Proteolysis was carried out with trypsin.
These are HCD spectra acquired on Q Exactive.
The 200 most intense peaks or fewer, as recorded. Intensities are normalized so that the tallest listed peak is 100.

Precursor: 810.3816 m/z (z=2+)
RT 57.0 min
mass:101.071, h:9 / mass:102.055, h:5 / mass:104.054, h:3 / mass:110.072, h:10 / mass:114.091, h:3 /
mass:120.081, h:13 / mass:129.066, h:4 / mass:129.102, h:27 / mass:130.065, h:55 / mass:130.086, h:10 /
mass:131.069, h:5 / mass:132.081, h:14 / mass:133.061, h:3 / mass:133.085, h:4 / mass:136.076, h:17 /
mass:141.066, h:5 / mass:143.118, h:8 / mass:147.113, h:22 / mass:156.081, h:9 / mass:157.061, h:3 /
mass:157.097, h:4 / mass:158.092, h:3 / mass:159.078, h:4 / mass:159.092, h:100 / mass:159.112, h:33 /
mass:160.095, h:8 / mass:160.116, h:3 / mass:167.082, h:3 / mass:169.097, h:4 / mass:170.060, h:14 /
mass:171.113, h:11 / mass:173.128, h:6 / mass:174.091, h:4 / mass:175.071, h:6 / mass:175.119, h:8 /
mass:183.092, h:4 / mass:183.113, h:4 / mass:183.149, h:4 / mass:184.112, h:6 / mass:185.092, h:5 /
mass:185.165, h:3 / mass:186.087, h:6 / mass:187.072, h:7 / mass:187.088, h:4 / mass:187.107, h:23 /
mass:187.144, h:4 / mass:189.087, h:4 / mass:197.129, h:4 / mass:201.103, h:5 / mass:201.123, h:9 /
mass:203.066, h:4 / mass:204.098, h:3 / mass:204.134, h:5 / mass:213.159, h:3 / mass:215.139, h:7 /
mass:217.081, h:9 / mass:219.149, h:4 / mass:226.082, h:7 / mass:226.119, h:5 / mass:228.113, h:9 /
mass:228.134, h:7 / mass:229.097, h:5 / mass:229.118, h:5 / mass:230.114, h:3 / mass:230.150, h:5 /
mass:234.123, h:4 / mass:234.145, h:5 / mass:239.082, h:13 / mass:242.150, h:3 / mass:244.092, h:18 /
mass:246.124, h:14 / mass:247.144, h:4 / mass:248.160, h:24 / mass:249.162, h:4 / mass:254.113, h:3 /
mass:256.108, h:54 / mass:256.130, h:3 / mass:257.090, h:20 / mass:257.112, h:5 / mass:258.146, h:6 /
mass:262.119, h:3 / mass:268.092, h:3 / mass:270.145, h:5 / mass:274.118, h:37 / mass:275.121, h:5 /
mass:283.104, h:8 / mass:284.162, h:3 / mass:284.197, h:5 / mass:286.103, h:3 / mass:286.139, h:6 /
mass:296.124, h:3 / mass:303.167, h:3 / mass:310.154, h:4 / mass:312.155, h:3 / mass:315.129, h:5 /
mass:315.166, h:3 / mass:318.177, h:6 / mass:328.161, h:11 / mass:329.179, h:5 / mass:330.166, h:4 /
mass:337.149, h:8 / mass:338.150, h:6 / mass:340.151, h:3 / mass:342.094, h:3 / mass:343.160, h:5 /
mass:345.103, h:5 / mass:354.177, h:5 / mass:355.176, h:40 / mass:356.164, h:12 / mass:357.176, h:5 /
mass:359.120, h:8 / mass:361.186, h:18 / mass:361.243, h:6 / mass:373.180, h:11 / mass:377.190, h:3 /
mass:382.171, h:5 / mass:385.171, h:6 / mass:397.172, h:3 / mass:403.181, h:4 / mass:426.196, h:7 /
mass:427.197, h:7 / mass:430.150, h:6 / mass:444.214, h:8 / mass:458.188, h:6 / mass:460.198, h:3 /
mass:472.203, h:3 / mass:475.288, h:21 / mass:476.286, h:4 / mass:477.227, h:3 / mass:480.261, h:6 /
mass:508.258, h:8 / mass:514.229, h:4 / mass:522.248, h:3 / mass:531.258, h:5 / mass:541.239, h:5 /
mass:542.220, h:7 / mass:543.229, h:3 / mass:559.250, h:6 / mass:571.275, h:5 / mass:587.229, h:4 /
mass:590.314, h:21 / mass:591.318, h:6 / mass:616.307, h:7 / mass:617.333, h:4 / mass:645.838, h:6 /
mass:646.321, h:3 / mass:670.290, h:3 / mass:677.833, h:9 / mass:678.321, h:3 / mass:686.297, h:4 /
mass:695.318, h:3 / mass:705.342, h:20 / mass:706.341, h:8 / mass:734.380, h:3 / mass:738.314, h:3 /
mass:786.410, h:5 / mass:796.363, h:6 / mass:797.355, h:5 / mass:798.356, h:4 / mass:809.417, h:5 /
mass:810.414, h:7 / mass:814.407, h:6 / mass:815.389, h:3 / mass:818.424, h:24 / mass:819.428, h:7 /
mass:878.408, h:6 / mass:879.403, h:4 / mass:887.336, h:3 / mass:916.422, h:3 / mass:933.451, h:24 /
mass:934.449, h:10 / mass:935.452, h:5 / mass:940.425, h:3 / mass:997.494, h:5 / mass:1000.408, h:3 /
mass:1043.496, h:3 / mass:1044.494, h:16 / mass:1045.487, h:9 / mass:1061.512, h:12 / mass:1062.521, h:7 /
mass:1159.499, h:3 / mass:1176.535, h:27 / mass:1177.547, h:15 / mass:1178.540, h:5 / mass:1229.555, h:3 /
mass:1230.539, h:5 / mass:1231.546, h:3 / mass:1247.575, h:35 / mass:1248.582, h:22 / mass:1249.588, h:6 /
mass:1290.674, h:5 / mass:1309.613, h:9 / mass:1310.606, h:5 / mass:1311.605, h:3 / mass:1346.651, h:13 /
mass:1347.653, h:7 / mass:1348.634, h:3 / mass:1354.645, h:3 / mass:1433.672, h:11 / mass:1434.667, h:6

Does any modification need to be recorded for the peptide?
No.

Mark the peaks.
[(101.071, "imm. Q"), (129.102, "y1-H2O"), (130.086, "y1-NH3"), (143.118, "VA-CO internal"), (147.113, "y1"), (159.092, "imm. W"), (159.112, "SV-CO internal"), (160.095, "imm. W isotope"), (160.116, "SV-CO internal isotope"), (169.097, "SV-H2O internal"), (171.113, "VA internal"), (187.072, "AD internal"), (187.107, "SV internal"), (187.144, "LT-CO internal"), (197.129, "LT-H2O internal"), (201.123, "DL-CO internal"), (215.139, "LT internal"), (228.134, "NL internal"), (229.118, "DL internal"), (230.150, "y2-H2O"), (244.092, "DQ internal"), (246.124, "a2"), (248.160, "y2"), (249.162, "y2 isotope"), (256.108, "b2-H2O"), (257.112, "b2-H2O isotope"), (258.146, "SVA internal"), (274.118, "b2"), (275.121, "b2 isotope"), (286.139, "VAD internal"), (315.129, "ADQ internal"), (329.179, "NLT internal"), (343.160, "DNL internal"), (345.103, "DDN internal"), (355.176, "b3-H2O"), (357.176, "QDL internal"), (359.120, "DQD internal"), (361.243, "y3"), (458.188, "LDDN internal"), (472.203, "DQDL internal"), (475.288, "y4"), (476.286, "y4 isotope"), (522.248, "y9-H2O 2+"), (531.258, "y9 2+"), (541.239, "b5-H2O"), (559.250, "b5"), (590.314, "y5"), (591.318, "y5 isotope"), (705.342, "y6"), (706.341, "y6 isotope"), (818.424, "y7"), (819.428, "y7 isotope"), (916.422, "y8-NH3"), (933.451, "y8"), (934.449, "y8 isotope"), (935.452, "y8 2nd isotope"), (1043.496, "y9-H2O"), (1061.512, "y9"), (1062.521, "y9 isotope"), (1176.535, "y10"), (1177.547, "y10 isotope"), (1178.540, "y10 2nd isotope"), (1229.555, "y11-H2O"), (1230.539, "y11-NH3"), (1231.546, "y11-NH3 isotope"), (1247.575, "y11"), (1248.582, "y11 isotope"), (1249.588, "y11 2nd isotope"), (1346.651, "y12"), (1347.653, "y12 isotope"), (1433.672, "y13"), (1434.667, "y13 isotope")]

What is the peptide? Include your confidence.
WSVADQDLDDNLTK
Confidence: 99%

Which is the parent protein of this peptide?
Reticulocalbin-3 (scf, Q9W0H8), residues 173 to 186.

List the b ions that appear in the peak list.
b2 and b5.

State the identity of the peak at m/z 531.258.
The peak at m/z 531.258 is y9 2+: the last 9 residues (QDLDDNLTK), charge 2+.